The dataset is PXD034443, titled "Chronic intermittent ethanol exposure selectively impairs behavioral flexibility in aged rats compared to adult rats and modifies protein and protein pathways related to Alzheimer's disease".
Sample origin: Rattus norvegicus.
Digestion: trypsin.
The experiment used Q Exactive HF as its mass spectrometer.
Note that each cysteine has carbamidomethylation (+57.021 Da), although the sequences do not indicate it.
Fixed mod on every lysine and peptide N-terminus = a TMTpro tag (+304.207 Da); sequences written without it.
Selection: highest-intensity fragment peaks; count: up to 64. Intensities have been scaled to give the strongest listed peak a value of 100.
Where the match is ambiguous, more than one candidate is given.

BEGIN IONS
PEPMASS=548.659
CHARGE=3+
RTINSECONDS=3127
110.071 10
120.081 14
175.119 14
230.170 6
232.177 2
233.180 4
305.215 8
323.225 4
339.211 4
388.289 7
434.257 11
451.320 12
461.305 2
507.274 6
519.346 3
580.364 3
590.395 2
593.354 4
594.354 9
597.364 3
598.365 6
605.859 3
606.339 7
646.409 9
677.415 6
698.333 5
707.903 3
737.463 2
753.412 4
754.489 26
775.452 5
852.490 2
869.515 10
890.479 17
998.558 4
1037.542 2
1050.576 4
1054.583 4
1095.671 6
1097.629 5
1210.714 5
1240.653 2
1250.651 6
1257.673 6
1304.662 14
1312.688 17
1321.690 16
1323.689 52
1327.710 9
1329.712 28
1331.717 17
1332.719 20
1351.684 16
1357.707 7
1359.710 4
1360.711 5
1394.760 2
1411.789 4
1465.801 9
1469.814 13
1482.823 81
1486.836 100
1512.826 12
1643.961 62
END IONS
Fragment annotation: {"y1": 175.119, "y3": 754.489, "y4": 869.515, "y5": 998.558, "y6": 1097.629, "y7": 1210.714, "y7 2+": 605.859, "b1": 434.257, "b3": 646.409, "b4": 775.452, "b5": 890.479, "b6": 1037.542, "y2-NH3": 590.395, "y3-NH3": 737.463, "y4-NH3": 852.490, "a2": 519.346, "parent": 1643.961, "imm F": 120.081, "intact tag": 305.215}
Candidate: EIVEDFKR, 99%
PTMs: only the fixed ones | Chemical formula: C62[13C]14H124N14[15N]4O21 | Theoretical neutral mass: 1642.9540 Da | Precursor neutral mass: 1642.955 Da | Stretches of unproven order: none